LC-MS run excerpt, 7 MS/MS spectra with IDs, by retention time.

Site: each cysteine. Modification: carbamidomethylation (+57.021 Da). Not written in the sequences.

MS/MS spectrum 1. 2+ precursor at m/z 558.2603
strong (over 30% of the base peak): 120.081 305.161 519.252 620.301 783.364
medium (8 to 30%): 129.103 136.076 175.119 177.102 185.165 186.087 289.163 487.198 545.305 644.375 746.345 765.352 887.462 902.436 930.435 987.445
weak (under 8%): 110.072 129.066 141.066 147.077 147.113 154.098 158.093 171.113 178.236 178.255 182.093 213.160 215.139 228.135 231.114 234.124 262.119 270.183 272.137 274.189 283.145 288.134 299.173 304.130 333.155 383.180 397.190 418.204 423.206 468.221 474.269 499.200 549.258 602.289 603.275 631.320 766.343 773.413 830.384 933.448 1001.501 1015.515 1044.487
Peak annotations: immonium F (120.08), b2 (129.07), immonium Y (136.08), a3 (158.09), y1 (175.12), b3 (186.09), internal-GGF (262.12), y2-NH3 (272.14), y2 (289.16), a4 (305.16), b4 (333.16), y6-H2O^2 (383.18), y3 (418.20), y4 (519.25), parent-H2O^2 (549.26), y5-H2O (602.29), y5-NH3 (603.28), y5 (620.30), y6-H2O (765.35), y6-NH3 (766.34), y6 (783.36), y7 (930.44), y8 (987.45), y9 (1044.49)
Call: AGGFYTTENR, probability 0.99
Error: +1.5 ppm; Cleavages seen: 9 of 9
Looks chimeric with: INNEVAAEVR (2+), giving b2 (228.14), y2 (274.19), y4 (474.27), y5 (545.31), y6 (644.38), y7 (773.41), y8 (887.46), y9 (1001.50)

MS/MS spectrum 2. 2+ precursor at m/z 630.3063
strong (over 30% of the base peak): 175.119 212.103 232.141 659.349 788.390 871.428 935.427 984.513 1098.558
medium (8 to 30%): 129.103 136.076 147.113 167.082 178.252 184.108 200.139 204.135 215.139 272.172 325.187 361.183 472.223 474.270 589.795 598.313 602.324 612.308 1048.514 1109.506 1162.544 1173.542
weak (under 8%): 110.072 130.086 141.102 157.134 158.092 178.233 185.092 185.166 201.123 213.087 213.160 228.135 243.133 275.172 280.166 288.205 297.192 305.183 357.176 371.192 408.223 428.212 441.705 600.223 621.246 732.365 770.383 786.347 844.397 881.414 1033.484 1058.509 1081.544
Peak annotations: y1-NH3 (158.09), y1 (175.12), a2 (184.11), internal-NI-CO (200.14), b2 (212.10), internal-LE-CO (215.14), internal-NI (228.14), y2 (232.14), internal-LE (243.13), a3 (297.19), b3 (325.19), y3 (361.18), internal-QLE (371.19), b4-CH4SO (408.22), internal-EGQL (428.21), b4 (472.22), y4 (474.27), y5 (602.32), y6 (659.35), y7-H2O (770.38), b7 (786.35), y7 (788.39), y8-CH4SO (871.43), b8-H2O (881.41), y8 (935.43), y9-CH4SO (984.51), y9 (1048.51), y10-CH4SO (1098.56), y10 (1162.54)
Call: PNIM[Oxidation]EGQLEGR, probability 0.99
Error: +0.4 ppm; Cleavages seen: 10 of 10

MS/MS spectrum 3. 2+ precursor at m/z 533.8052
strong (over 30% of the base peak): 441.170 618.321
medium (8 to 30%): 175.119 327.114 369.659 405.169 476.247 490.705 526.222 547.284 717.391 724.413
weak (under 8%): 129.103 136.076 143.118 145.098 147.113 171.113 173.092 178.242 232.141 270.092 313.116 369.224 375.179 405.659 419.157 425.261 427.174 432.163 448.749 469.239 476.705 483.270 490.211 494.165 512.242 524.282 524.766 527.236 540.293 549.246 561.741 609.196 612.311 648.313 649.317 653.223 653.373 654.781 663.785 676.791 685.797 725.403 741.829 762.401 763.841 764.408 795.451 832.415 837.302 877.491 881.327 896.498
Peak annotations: a2 (143.12), b2 (171.11), y1 (175.12), y3 (425.26), y8^2 (448.75), y4 (540.29), y5 (653.37), y6 (724.41), y7 (795.45), y8 (896.50)
Call: GLTAALDHLR, probability 0.90
Error: +2.6 ppm; Cleavages seen: 7 of 9
Looks chimeric with: GLAHITGGGLIENPPR (3+), giving y3 (369.22), y4 (483.27), y5 (612.31), b9 (764.41), b10 (877.49)

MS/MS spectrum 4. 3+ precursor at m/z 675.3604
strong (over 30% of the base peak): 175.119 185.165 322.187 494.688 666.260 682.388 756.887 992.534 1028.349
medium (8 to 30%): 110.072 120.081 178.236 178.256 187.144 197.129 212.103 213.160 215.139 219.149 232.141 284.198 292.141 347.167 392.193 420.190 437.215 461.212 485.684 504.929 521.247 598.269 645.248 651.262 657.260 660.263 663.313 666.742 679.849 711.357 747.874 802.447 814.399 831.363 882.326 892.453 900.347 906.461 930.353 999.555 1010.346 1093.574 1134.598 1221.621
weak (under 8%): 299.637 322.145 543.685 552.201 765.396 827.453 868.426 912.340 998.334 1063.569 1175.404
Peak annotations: immonium H (110.07), y1 (175.12), a2 (185.17), b2 (213.16), y2 (232.14), b3 (284.20), internal-PGH (292.14), y5^2 (299.64), y3 (347.17), y4 (461.21), internal-PGHQT (521.25), y5 (598.27), y12^2 (679.85), y6 (711.36), y14^2 (756.89), y15^2 (814.40), y17^2 (906.46), y9 (992.53), y10 (1093.57)
Call: VLALDPGHQTPALIHNDGR, probability 0.99
Error: -0.3 ppm; Cleavages seen: 13 of 18

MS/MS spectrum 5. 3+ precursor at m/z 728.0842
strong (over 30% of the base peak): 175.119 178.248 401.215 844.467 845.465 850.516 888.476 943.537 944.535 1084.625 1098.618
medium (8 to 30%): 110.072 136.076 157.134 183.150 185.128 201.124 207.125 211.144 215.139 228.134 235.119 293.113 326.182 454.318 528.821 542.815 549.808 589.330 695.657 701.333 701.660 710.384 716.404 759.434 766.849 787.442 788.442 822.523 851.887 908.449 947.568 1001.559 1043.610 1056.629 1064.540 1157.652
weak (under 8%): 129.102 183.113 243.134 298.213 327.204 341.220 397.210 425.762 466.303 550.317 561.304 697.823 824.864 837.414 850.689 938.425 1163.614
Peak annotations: immonium H (110.07), a2 (157.13), y1 (175.12), internal-PL-CO (183.15), b2 (185.13), internal-PH-CO (207.13), internal-PL (211.14), internal-TL (215.14), internal-PH (235.12), internal-LE (243.13), b3 (298.21), internal-PLGE (397.21), b8^2 (425.76), b4 (454.32), b10^2 (542.82), y10^2 (549.81), y5 (589.33), y7 (759.43), a8 (822.52), b8 (850.52), y8 (888.48), b9 (947.57), y9 (1001.56), a10 (1056.63), b10 (1084.63), y10 (1098.62)
Call: ALLRPLGEPHPLEGIATLER, probability 0.99
Error: +1.7 ppm; Cleavages seen: 11 of 19; Protein match: Fumarase alpha subunit (Moth_2283, Q2RG69)
Looks chimeric with: ALLNVVGAGVTVGGAR (2+), giving y8 (716.40), y9 (787.44), y10 (844.47), y11 (943.54)

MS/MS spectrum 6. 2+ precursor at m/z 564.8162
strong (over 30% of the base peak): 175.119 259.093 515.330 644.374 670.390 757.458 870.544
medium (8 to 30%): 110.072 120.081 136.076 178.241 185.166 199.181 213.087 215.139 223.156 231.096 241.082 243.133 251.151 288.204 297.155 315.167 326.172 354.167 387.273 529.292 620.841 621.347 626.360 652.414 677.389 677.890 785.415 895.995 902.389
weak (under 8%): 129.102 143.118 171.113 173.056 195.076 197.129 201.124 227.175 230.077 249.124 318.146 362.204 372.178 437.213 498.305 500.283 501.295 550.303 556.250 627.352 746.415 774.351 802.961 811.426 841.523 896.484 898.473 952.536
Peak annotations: y1 (175.12), internal-IL-CO (199.18), internal-EI-CO (215.14), internal-IL (227.18), a2 (231.10), b2-H2O (241.08), internal-EI (243.13), b2 (259.09), y2 (288.20), b3-H2O (354.17), b3 (372.18), y3 (387.27), y4-NH3 (498.31), y4 (515.33), y5-H2O (626.36), y5-NH3 (627.35), y5 (644.37), y6 (757.46), y7 (870.54)
Call: EEILEQVLR, probability 0.99
Error: -0.7 ppm; Cleavages seen: 7 of 8

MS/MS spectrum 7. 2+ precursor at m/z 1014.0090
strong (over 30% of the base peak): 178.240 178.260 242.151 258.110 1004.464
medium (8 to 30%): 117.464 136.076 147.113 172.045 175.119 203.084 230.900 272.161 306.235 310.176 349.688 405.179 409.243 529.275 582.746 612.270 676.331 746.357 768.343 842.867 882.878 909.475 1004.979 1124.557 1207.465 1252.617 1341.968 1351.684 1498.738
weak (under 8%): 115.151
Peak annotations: immonium Y (136.08), y1 (147.11), b3 (272.16), y2 (310.18), internal-QEF (405.18), y3 (409.24), b6 (676.33), y8 (909.48), y10 (1124.56), y11 (1252.62), y12 (1351.68)
Call: SALQEFVQSQGTENVVYK, probability 0.99
Error: +1.3 ppm; Cleavages seen: 8 of 17; Protein match: Ribonuclease 3 (rnc, Q2RJX2)

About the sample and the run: This sample is of Moorella thermoacetica ATCC 39073 origin. Experimental condition: strain: ATCC 39073. The sample was digested using trypsin. These are HCD spectra acquired on Orbitrap Fusion Lumos.